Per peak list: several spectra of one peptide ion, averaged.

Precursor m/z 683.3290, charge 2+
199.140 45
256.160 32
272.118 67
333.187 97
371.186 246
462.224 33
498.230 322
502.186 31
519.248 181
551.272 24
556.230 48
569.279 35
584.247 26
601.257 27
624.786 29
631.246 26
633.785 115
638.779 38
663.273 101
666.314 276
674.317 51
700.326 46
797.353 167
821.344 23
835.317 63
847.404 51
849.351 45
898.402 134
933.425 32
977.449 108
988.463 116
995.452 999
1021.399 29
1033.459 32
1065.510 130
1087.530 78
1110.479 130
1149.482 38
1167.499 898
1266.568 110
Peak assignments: 199.140 (b2); 256.160 (b3); 272.118 (internal-VGD); 333.187 (y2); 371.186 (b4); 462.224 (y3); 498.230 (y8²⁺); 519.248 (y4); 551.272 (b6-H2O); 569.279 (b6); 584.247 (y10²⁺); 624.786 (y11-H2O²⁺); 633.785 (y11²⁺); 663.273 (internal-PTMFGE); 666.314 (y5); 674.317 (p-H2O²⁺); 700.326 (b7); 797.353 (y6); 847.404 (b8); 898.402 (y7); 977.449 (y8-H2O); 995.452 (y8); 1033.459 (b10); 1110.479 (y9); 1149.482 (y10-H2O); 1167.499 (y10); 1266.568 (y11)
Match: VVGDPTMFGEWK
Match confidence: high, 99%
Next best: none
Elemental formula: C63H92N14O18S
Explained intensity: 86%
Residues whose order the peaks leave open: W11-K12

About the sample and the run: The analysed material came from Zea mays. The method of fragmentation was CID.